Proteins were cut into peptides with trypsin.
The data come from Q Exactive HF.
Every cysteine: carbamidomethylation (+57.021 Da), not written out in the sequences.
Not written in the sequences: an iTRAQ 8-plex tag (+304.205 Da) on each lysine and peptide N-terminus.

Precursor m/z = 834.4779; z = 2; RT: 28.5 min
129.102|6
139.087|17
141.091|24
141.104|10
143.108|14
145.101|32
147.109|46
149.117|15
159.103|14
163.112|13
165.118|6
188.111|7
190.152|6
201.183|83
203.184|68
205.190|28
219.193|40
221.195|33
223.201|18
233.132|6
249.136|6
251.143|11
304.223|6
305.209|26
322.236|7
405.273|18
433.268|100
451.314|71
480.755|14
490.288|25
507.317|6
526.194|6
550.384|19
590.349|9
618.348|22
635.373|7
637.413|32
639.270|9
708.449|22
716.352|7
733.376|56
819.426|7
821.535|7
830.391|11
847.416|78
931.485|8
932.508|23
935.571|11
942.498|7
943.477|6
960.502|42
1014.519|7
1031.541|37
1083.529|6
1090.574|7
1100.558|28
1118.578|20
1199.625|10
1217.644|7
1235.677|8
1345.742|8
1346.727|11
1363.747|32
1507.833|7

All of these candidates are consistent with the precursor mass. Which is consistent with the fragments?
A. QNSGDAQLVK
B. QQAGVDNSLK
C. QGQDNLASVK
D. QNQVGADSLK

C fits best. Counting the matched b and y ions gives 7 for A, 6 for B, 16 for C and 5 for D.

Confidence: confident
Matched peaks: y1 (451.314) | y2 (550.384) | y3 (637.413) | y4 (708.449) | y5 (821.535) | y6 (935.571) | y9 (1235.677) | b1 (433.268) | b2 (490.288) | b3 (618.348) | b4 (733.376) | b5 (847.416) | b6 (960.502) | b7 (1031.541) | b8 (1118.578) | b9 (1217.644) | b4-NH3 (716.352) | b5-NH3 (830.391) | b6-H2O (942.498) | b6-NH3 (943.477) | b7-NH3 (1014.519) | b8-H2O (1100.558) | b9-H2O (1199.625) | a1 (405.273) | a3 (590.349) | a5 (819.426) | a6 (932.508) | a8 (1090.574) | cleaved tag (305.209)